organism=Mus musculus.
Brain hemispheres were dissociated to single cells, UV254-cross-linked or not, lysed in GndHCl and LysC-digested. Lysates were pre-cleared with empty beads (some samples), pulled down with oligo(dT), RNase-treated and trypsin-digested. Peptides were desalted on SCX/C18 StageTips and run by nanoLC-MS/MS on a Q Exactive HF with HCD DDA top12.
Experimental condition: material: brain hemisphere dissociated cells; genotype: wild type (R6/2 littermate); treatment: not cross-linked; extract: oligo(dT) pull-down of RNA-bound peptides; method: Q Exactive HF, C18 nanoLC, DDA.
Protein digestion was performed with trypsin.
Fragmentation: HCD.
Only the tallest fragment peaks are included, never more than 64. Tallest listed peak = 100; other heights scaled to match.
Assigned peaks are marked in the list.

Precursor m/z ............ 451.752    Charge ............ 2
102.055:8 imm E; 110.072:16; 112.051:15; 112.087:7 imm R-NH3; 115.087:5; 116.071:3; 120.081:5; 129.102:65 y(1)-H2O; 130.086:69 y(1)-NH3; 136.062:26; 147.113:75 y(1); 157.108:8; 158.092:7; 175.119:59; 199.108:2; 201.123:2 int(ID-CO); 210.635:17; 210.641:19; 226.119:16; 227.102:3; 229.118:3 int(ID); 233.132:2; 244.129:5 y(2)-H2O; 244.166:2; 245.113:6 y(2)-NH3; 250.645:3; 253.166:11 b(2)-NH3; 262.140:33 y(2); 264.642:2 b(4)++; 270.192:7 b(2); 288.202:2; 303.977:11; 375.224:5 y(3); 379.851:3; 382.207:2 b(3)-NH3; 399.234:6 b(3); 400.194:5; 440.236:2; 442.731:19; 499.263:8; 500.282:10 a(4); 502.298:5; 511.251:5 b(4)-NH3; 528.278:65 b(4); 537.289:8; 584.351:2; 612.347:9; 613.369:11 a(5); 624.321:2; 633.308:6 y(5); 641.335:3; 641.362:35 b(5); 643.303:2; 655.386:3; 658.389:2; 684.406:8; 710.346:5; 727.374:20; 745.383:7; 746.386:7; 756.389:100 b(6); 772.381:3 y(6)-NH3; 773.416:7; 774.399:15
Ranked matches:
  IREEIDK 60%
Precursor neutral mass: 901.489 Da